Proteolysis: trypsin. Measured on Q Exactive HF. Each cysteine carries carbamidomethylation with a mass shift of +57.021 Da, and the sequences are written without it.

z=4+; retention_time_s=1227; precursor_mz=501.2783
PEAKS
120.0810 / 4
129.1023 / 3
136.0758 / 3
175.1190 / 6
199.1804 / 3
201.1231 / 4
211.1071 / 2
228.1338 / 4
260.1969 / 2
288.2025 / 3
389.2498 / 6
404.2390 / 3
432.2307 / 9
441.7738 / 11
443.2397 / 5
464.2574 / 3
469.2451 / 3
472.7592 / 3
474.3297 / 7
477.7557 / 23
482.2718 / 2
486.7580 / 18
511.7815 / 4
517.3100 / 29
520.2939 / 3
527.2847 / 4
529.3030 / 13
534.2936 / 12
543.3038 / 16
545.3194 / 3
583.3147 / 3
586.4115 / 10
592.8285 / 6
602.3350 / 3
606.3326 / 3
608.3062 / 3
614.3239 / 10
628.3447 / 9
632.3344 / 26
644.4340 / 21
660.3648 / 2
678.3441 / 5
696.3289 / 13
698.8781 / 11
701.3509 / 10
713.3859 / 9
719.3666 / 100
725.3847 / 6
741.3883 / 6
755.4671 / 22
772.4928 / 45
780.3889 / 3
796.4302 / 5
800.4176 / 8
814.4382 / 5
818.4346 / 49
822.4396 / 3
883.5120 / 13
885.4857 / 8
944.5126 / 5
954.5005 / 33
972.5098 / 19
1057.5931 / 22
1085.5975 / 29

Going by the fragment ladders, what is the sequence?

The precursor at m/z 501.2783 with charge 4+ has a neutral mass of 2001.084 Da.

y series, read from the C-terminus, beginning at water plus a proton (19.018):
y1 175.1190: +156.1012 = R
y2 288.2025: +113.0835 = L/I
y3 389.2498: +101.0473 = T
y4 517.3100: +128.0602 = Q
y5 632.3344: +115.0244 = D
y6 719.3666: +87.0322 = S
y7 818.4346: +99.0680 = V
The gap from the last y ion to the whole peptide (MH+) is 1183.66, which corresponds to a gap, not read here

b fragments, read from the N-terminus, starting with one proton (1.007):
b(n) 614.3239: +613.3166 = a gap, not read here
b(n) 713.3859: +99.0620 = V
b(n) 814.4382: +101.0523 = T
b(n) 885.4857: +71.0475 = A
b(n) 972.5098: +87.0241 = S
b(n) 1085.5975: +113.0877 = L/I

From b 1085.5975, y 818.4346 and the neutral mass: 99.07 = V

The steps fix <gap 613.3166>VTASLVVSDQTLR, where a mass stands for residues that they leave open. L = Leu or Ile.

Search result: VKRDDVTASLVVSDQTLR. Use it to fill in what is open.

- VKRDD: calculated 613.318, observed 613.3166
Whole peptide: calculated 2001.085 Da, measured 2001.084.

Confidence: secure, 99%
Annotation:
175.1190 → y1
201.1231 → int. VT
288.2025 → y2
389.2498 → y3
443.2397 → b8(2+)
477.7557 → b9-H2O(2+)
482.2718 → b4-NH3
486.7580 → b9(2+)
517.3100 → y4
534.2936 → b10-H2O(2+)
543.3038 → b10(2+)
592.8285 → b11(2+)
614.3239 → b5
632.3344 → y5
701.3509 → y6-H2O
713.3859 → b6
719.3666 → y6
796.4302 → b7-H2O
800.4176 → y7-H2O
814.4382 → b7
818.4346 → y7
885.4857 → b8
944.5126 → a9
954.5005 → b9-H2O
972.5098 → b9
1057.5931 → a10
1085.5975 → b10